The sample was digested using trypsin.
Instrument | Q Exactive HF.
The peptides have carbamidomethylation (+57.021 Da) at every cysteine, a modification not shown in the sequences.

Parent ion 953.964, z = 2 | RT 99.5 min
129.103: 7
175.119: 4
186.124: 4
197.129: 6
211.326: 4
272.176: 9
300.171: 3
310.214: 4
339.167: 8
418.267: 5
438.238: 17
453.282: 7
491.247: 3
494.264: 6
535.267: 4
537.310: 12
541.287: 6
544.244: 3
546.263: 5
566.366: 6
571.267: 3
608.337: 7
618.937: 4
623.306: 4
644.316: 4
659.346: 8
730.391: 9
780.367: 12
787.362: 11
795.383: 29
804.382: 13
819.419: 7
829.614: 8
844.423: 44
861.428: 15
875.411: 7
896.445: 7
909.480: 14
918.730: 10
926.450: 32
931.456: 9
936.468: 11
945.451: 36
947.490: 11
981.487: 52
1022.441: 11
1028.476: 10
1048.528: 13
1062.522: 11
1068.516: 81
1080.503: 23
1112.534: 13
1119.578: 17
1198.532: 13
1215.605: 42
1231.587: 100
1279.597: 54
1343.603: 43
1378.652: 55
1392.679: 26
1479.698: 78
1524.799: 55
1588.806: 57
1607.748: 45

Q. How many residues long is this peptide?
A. It has 15 residues.

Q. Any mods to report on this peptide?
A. No, none.

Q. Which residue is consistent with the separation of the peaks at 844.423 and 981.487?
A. Gap 137.064: histidine (H), residue mass 137.059.

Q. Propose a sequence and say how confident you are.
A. WIQTFYSHNALQQDR 99%

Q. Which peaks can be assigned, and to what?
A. 175.119 y1, 272.176 a2, 300.171 b2, 491.247 y8++, 546.263 y4, 659.346 y5, 730.391 y6, 795.383 y13-H2O++, 804.382 y13++, 844.423 y7, 926.450 b7, 945.451 precursor-NH3++, 981.487 y8, 1068.516 y9, 1231.587 y10, 1378.652 y11, 1479.698 y12, 1607.748 y13

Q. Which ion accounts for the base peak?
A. The ion observed at m/z 1231.587 is y10. It represents the last 10 residues (YSHNALQQDR), charge 1+.